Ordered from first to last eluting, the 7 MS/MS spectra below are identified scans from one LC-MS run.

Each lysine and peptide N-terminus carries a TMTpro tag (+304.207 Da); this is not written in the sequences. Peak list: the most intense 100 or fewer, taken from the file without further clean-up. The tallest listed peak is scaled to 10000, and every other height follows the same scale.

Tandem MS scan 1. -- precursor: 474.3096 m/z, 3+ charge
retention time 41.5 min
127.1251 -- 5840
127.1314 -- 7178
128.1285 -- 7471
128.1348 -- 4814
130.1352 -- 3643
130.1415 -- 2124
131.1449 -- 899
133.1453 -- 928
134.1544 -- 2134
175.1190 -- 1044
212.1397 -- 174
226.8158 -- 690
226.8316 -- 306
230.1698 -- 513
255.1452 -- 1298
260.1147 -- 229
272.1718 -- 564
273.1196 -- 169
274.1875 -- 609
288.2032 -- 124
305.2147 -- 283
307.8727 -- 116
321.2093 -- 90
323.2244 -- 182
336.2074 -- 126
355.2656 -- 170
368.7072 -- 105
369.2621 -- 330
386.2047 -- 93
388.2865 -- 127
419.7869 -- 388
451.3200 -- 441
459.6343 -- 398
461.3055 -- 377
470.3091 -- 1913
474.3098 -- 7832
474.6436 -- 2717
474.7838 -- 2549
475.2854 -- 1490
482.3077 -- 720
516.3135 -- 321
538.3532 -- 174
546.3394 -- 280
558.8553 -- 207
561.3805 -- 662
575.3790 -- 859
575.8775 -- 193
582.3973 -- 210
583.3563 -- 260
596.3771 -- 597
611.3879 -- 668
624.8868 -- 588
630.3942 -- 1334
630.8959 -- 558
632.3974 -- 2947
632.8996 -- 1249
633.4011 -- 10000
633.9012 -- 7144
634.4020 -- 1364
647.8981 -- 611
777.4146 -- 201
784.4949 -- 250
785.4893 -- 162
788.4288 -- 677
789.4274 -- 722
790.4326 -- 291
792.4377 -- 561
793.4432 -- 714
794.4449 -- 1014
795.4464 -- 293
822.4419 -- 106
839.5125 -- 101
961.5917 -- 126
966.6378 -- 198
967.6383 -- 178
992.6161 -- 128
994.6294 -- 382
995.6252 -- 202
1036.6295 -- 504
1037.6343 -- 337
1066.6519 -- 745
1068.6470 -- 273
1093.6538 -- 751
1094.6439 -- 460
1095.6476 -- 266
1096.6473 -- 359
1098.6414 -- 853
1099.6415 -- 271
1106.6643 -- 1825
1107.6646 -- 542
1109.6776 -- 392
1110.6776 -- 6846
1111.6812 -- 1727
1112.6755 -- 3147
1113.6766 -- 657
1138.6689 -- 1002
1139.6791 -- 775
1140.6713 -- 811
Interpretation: KTTPLPR
Confidence: very likely
PTMs: only the fixed ones | Precursor error: +0.8 ppm | Intensity explained: 45% | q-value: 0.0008 | Species: Bdellovibrio bacteriovorus | Observed mass: 1419.907 Da | Residues the ladder does not order: P4-L5
Identified fragments: 127.1251 is reporter, 127.1314 is reporter, 128.1285 is reporter, 128.1348 is reporter, 130.1352 is reporter, 130.1415 is reporter, 131.1449 is reporter, 133.1453 is reporter, 134.1544 is reporter, 175.1190 is y1, 255.1452 is y2-NH3, 272.1718 is y2, 305.2147 is tag ion, 369.2621 is b1^2, 419.7869 is b2^2, 461.3055 is b3-H2O^2, 470.3091 is b3^2, 474.3098 is p^3, 474.6436 is p^3 13C, 482.3077 is y4, 575.3790 is b5^2, 575.8775 is b5^2 13C, 583.3563 is y5

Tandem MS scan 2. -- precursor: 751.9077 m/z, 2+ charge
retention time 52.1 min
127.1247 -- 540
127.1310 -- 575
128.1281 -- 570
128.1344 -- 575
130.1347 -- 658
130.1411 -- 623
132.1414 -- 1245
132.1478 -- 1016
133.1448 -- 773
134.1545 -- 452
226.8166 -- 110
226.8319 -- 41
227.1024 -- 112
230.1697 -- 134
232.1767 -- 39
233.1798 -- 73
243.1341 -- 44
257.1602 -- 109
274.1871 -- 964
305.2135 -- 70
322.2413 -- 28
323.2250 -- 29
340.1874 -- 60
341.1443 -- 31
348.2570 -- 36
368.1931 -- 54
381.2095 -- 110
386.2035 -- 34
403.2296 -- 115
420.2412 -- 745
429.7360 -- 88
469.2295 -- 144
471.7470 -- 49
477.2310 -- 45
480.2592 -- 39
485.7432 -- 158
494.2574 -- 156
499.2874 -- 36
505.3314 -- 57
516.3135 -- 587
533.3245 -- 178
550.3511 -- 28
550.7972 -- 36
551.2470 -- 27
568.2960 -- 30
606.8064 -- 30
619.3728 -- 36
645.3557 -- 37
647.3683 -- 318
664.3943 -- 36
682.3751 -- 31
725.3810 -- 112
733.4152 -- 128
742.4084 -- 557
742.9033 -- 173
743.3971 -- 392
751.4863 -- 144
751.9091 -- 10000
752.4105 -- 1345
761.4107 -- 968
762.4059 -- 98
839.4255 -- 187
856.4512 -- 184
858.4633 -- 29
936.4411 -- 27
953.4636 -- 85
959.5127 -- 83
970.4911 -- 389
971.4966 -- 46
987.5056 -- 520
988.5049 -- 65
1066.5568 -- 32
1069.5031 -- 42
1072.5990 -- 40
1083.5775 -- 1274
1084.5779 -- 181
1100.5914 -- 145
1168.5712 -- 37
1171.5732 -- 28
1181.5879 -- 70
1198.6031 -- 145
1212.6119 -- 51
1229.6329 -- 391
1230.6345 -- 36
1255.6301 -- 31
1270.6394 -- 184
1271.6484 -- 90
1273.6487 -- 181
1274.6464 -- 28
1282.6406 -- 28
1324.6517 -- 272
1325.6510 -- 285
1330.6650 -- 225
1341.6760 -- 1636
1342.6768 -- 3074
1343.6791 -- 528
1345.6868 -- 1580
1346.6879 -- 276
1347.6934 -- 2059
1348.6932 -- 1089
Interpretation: DINNPEIEVR
Confidence: near certain
PTMs: only the fixed ones | Precursor error: -3.5 ppm | Intensity explained: 67% | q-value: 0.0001 | Species: Bdellovibrio bacteriovorus | Observed mass: 1501.801 Da | Residues the ladder does not order: V9-R10
Identified fragments: 127.1247 is reporter, 127.1310 is reporter, 128.1281 is reporter, 128.1344 is reporter, 130.1347 is reporter, 130.1411 is reporter, 132.1414 is reporter, 132.1478 is reporter, 133.1448 is reporter, 134.1545 is reporter, 227.1024 is internal-PE, 243.1341 is internal-EI, 257.1602 is y2-NH3, 274.1871 is y2, 305.2135 is tag ion, 340.1874 is internal-PEI, 341.1443 is internal-NPE, 386.2035 is y3-NH3, 403.2296 is y3, 420.2412 is b1, 469.2295 is internal-PEIE, 499.2874 is y4-NH3, 505.3314 is a2, 516.3135 is y4, 533.3245 is b2, 568.2960 is internal-PEIEV, 619.3728 is a3, 645.3557 is y5, 647.3683 is b3, 725.3810 is y6-NH3, 733.4152 is a4, 742.4084 is y6, 743.3971 is p-NH3^2, 751.9091 is p^2, 752.4105 is p^2 13C, 761.4107 is b4, 839.4255 is y7-NH3, 856.4512 is y7, 858.4633 is b5, 953.4636 is y8-NH3, 959.5127 is a6, 970.4911 is y8, 971.4966 is y8 13C, 987.5056 is b6, 988.5049 is b6 13C, 1066.5568 is y9-NH3, 1072.5990 is a7, 1083.5775 is y9, 1084.5779 is y9 13C, 1100.5914 is b7, 1212.6119 is b8-NH3, 1229.6329 is b8, 1230.6345 is b8 13C

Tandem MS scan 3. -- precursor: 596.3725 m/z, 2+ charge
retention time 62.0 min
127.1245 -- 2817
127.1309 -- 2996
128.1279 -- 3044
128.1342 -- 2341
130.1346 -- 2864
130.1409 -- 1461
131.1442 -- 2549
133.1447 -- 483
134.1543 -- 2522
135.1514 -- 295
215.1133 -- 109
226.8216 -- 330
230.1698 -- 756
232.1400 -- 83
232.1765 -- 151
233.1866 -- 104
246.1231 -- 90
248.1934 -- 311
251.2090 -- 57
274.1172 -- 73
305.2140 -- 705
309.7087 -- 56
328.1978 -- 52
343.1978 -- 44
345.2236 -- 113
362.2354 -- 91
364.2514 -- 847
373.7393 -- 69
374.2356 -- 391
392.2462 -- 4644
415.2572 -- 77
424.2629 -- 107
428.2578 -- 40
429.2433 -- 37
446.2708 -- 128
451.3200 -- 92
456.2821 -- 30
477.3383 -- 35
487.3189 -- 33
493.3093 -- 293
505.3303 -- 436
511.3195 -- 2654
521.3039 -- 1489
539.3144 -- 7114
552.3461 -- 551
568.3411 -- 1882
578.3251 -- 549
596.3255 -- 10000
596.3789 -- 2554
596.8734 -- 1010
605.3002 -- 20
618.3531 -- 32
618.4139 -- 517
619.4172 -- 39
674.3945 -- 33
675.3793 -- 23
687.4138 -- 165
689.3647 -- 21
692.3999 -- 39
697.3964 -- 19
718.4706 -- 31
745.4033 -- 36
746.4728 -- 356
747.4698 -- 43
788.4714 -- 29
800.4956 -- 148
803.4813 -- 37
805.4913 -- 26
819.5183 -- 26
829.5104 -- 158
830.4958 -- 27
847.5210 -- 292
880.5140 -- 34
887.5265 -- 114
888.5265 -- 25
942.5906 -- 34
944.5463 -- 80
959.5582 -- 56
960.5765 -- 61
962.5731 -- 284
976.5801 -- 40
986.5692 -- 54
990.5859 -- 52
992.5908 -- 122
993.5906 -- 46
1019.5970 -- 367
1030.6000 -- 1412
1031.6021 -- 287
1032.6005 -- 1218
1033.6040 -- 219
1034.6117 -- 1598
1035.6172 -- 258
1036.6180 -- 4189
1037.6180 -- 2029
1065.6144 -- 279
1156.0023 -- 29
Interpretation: SLIQTIGR
Confidence: near certain
PTMs: only the fixed ones | Precursor error: -0.3 ppm | Intensity explained: 41% | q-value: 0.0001 | Species: Bdellovibrio bacteriovorus | Observed mass: 1190.730 Da | Residues the ladder does not order: G7-R8
Identified fragments: 127.1245 is reporter, 127.1309 is reporter, 128.1279 is reporter, 128.1342 is reporter, 130.1346 is reporter, 130.1409 is reporter, 131.1442 is reporter, 133.1447 is reporter, 134.1543 is reporter, 135.1514 is reporter, 215.1133 is y2-NH3, 232.1400 is y2, 305.2140 is tag ion, 328.1978 is y3-NH3, 343.1978 is internal-IQT, 345.2236 is y3, 364.2514 is a1, 392.2462 is b1, 428.2578 is y4-H2O, 429.2433 is y4-NH3, 446.2708 is y4, 456.2821 is internal-LIQT, 477.3383 is a2, 487.3189 is b2-H2O, 505.3303 is b2, 618.4139 is b3, 619.4172 is b3 13C, 687.4138 is y6, 746.4728 is b4, 747.4698 is b4 13C, 800.4956 is y7, 829.5104 is b5-H2O, 830.4958 is b5-NH3, 847.5210 is b5, 942.5906 is b6-H2O

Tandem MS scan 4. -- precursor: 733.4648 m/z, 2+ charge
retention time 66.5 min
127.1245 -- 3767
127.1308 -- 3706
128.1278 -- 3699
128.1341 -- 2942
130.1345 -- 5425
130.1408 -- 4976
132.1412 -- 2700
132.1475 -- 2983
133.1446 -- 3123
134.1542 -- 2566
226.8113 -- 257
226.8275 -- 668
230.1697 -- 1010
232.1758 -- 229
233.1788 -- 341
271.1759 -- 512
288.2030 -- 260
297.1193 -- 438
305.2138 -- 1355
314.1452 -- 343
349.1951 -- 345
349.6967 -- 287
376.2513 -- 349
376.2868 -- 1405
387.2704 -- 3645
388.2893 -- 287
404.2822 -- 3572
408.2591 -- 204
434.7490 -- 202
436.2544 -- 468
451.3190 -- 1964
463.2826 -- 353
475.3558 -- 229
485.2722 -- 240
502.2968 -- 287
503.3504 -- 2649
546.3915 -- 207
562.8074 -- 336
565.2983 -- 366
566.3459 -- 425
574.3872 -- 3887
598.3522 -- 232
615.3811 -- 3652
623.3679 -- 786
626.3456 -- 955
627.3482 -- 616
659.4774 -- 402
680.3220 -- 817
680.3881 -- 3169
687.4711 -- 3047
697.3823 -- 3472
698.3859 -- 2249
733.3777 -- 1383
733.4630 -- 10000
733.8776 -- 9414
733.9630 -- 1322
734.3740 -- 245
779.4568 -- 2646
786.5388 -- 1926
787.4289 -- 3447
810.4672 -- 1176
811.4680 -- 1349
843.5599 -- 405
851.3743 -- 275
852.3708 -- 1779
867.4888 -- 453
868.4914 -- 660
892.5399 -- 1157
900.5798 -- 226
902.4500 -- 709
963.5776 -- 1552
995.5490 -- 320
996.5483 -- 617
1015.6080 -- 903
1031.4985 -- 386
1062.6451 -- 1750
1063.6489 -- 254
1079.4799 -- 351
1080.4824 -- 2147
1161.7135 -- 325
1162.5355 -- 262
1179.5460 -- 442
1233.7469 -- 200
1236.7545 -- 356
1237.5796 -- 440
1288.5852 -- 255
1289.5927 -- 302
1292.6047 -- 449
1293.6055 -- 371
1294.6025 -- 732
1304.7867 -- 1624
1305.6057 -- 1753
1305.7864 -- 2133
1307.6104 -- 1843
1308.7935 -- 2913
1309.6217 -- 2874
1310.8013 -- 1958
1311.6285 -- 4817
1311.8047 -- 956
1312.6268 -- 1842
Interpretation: VVAIVGGDK
Confidence: near certain
PTMs: only the fixed ones | Precursor error: -0.7 ppm | Intensity explained: 52% | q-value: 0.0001 | Species: Bdellovibrio bacteriovorus | Observed mass: 1464.915 Da | Residues the ladder does not order: none
Identified fragments: 127.1245 is reporter, 127.1308 is reporter, 128.1278 is reporter, 128.1341 is reporter, 130.1345 is reporter, 130.1408 is reporter, 132.1412 is reporter, 132.1475 is reporter, 133.1446 is reporter, 134.1542 is reporter, 305.2138 is tag ion, 376.2868 is a1, 404.2822 is b1, 451.3190 is y1, 475.3558 is a2, 503.3504 is b2, 546.3915 is a3, 566.3459 is y2, 574.3872 is b3, 623.3679 is y3, 659.4774 is a4, 680.3881 is y4, 687.4711 is b4, 733.4630 is p^2, 733.9630 is p^2 13C, 779.4568 is y5, 786.5388 is b5, 843.5599 is b6, 892.5399 is y6, 900.5798 is b7, 963.5776 is y7, 1015.6080 is b8, 1062.6451 is y8, 1063.6489 is y8 13C
Further peaks fit a co-eluting peptide: MEDGDLDVLR (2+), giving 288.2030 is y2, 387.2704 is y3, 502.2968 is y4, 565.2983 is b2, 615.3811 is y5, 680.3220 is b3, 787.4289 is y7, 852.3708 is b5, 902.4500 is y8, 1031.4985 is y9, 1080.4824 is b7, 1179.5460 is b8

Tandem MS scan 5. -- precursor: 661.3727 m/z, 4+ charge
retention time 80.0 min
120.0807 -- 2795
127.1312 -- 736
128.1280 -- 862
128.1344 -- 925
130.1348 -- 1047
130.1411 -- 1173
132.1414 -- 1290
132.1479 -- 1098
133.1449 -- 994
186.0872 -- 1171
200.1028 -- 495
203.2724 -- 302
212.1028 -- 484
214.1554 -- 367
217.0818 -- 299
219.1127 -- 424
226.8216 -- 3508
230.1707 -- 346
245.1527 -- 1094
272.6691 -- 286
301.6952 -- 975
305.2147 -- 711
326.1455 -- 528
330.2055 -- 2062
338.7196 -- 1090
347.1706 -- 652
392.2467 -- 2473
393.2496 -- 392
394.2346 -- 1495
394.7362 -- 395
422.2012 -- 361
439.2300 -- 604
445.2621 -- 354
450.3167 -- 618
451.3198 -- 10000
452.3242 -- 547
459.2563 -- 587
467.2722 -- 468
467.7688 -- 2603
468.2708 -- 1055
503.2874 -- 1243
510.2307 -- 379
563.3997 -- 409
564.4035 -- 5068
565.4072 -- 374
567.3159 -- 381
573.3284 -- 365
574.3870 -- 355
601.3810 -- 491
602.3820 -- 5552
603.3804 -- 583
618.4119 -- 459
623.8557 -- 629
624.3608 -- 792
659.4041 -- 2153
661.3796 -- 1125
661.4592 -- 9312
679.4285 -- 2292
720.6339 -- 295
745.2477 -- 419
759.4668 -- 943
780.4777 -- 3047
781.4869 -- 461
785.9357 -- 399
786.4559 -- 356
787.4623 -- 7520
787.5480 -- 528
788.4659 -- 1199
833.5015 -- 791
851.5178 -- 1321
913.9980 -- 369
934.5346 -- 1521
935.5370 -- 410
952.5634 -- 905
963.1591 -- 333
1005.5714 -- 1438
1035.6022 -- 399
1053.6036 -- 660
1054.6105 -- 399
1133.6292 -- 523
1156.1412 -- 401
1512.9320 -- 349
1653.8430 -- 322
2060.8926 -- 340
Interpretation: SPLGQFAQLGGTQTTATDLK
Confidence: near certain
PTMs: only the fixed ones | Precursor error: +1.7 ppm | Intensity explained: 63% | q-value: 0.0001 | Species: Bdellovibrio bacteriovorus | Observed mass: 2641.462 Da | Residues the ladder does not order: P2-L3, L9-Q13
Identified fragments: 120.0807 is imm(F), 127.1312 is reporter, 128.1280 is reporter, 128.1344 is reporter, 130.1348 is reporter, 130.1411 is reporter, 132.1414 is reporter, 132.1479 is reporter, 133.1449 is reporter, 186.0872 is internal-GQ, 200.1028 is internal-AQ, 217.0818 is internal-TD, 219.1127 is internal-FA, 305.2147 is tag ion, 347.1706 is internal-QFA, 392.2467 is b1, 393.2496 is b1 13C, 451.3198 is y1, 452.3242 is y1 13C, 564.4035 is y2, 565.4072 is y2 13C, 574.3870 is a3, 602.3820 is b3, 603.3804 is b3 13C, 659.4041 is b4, 679.4285 is y3, 759.4668 is a5, 780.4777 is y4, 781.4869 is y4 13C, 787.4623 is b5, 788.4659 is b5 13C, 833.5015 is y5-H2O, 851.5178 is y5, 934.5346 is b6, 935.5370 is b6 13C, 952.5634 is y6, 1005.5714 is b7, 1035.6022 is y7-H2O, 1053.6036 is y7, 1054.6105 is y7 13C, 1133.6292 is b8

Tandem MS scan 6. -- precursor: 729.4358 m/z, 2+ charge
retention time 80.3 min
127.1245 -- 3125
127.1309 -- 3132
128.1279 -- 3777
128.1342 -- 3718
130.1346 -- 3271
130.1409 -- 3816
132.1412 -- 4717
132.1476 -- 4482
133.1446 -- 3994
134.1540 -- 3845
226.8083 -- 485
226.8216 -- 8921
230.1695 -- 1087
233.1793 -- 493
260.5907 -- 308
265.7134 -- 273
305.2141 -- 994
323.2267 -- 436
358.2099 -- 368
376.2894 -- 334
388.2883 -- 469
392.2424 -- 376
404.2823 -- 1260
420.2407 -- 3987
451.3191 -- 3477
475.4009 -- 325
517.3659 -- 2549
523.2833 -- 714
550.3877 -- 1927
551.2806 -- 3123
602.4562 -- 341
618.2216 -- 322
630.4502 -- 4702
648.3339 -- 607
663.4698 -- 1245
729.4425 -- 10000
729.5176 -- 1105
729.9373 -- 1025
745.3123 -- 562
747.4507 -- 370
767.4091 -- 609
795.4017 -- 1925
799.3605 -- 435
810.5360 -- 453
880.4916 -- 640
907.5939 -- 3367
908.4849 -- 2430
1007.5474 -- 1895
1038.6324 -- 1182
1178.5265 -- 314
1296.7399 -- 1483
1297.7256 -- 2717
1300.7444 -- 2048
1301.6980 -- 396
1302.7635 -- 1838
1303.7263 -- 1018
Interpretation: DMPFLVK
Confidence: near certain
PTMs: only the fixed ones | Precursor error: -2.6 ppm | Intensity explained: 60% | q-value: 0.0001 | Species: Bdellovibrio bacteriovorus | Observed mass: 1456.857 Da | Residues the ladder does not order: none
Identified fragments: 127.1245 is reporter, 127.1309 is reporter, 128.1279 is reporter, 128.1342 is reporter, 130.1346 is reporter, 130.1409 is reporter, 132.1412 is reporter, 132.1476 is reporter, 133.1446 is reporter, 134.1540 is reporter, 305.2141 is tag ion, 358.2099 is internal-PFL, 392.2424 is a1, 420.2407 is b1, 451.3191 is y1, 523.2833 is a2, 550.3877 is y2, 551.2806 is b2, 648.3339 is b3, 663.4698 is y3, 767.4091 is a4, 795.4017 is b4, 810.5360 is y4, 880.4916 is a5, 907.5939 is y5, 908.4849 is b5, 1007.5474 is b6, 1038.6324 is y6

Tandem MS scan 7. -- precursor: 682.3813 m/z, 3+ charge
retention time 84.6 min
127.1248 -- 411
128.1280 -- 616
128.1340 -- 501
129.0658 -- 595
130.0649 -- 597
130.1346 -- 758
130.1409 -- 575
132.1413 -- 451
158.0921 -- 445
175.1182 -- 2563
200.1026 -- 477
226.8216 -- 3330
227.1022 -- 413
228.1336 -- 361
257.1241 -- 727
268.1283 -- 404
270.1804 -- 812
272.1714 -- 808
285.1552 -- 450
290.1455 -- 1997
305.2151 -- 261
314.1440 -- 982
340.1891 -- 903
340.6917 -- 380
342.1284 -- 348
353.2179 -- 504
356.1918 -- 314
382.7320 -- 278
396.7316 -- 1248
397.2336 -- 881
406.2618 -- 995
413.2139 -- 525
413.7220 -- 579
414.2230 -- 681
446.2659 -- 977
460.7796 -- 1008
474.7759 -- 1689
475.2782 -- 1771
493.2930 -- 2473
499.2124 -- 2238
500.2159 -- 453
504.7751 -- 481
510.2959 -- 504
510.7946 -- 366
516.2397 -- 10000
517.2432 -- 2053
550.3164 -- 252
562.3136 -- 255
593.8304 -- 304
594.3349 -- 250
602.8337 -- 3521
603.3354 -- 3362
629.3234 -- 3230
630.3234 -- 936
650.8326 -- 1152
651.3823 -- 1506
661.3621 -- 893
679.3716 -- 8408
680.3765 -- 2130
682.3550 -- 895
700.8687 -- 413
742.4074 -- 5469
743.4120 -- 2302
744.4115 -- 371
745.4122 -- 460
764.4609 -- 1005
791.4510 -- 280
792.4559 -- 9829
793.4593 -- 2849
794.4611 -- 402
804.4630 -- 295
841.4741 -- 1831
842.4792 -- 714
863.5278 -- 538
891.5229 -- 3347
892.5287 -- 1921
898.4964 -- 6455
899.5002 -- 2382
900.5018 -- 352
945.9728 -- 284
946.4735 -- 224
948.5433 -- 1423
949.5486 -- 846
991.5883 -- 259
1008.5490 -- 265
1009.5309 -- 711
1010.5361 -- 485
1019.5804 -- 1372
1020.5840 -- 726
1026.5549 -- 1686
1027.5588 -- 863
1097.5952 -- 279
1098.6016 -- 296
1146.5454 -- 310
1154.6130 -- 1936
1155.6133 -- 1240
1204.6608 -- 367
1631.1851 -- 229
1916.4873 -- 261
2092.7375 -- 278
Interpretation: TSWLVGAQGVLIPEDR
Confidence: near certain
PTMs: only the fixed ones | Precursor error: -2.8 ppm | Intensity explained: 78% | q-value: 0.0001 | Species: Bdellovibrio bacteriovorus | Observed mass: 2044.122 Da | Residues the ladder does not order: P13-E14
Identified fragments: 127.1248 is reporter, 128.1280 is reporter, 128.1340 is reporter, 129.0658 is internal-GA, 130.1346 is reporter, 130.1409 is reporter, 132.1413 is reporter, 158.0921 is y1-NH3, 175.1182 is y1, 200.1026 is internal-AQ, 227.1022 is internal-PE, 228.1336 is internal-VGA, 257.1241 is internal-GAQ, 270.1804 is internal-LVG, 285.1552 is internal-QGV, 290.1455 is y2, 305.2151 is tag ion, 314.1440 is internal-GAQG, 342.1284 is internal-PED, 356.1918 is internal-VGAQ, 406.2618 is b1, 475.2782 is b2-H2O, 493.2930 is b2, 499.2124 is y4-NH3, 500.2159 is y4-NH3 13C, 504.7751 is y9-H2O^2, 516.2397 is y4, 517.2432 is y4 13C, 629.3234 is y5, 630.3234 is y5 13C, 651.3823 is a3, 661.3621 is b3-H2O, 679.3716 is b3, 680.3765 is b3 13C, 742.4074 is y6, 743.4120 is y6 13C, 744.4115 is y6 13C2, 764.4609 is a4, 792.4559 is b4, 793.4593 is b4 13C, 794.4611 is b4 13C2, 841.4741 is y7, 842.4792 is y7 13C, 863.5278 is a5, 891.5229 is b5, 892.5287 is b5 13C, 898.4964 is y8, 899.5002 is y8 13C, 900.5018 is y8 13C2, 948.5433 is b6, 949.5486 is b6 13C, 991.5883 is a7, 1008.5490 is y9-H2O, 1009.5309 is y9-NH3, 1010.5361 is y9-NH3 13C, 1019.5804 is b7, 1020.5840 is b7 13C, 1026.5549 is y9, 1027.5588 is y9 13C, 1097.5952 is y10, 1098.6016 is y10 13C, 1154.6130 is y11, 1155.6133 is y11 13C, 1204.6608 is b9

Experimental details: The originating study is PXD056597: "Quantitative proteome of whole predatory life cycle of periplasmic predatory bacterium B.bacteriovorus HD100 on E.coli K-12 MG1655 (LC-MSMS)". Material from Bdellovibrio bacteriovorus HD100 was analysed. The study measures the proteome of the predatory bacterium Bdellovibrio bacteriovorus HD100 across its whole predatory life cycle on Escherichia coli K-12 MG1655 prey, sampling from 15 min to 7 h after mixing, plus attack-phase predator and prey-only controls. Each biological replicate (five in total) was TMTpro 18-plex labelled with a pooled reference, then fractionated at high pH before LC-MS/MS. Digestion was done with trypsin. Source instrument: Orbitrap Fusion Lumos.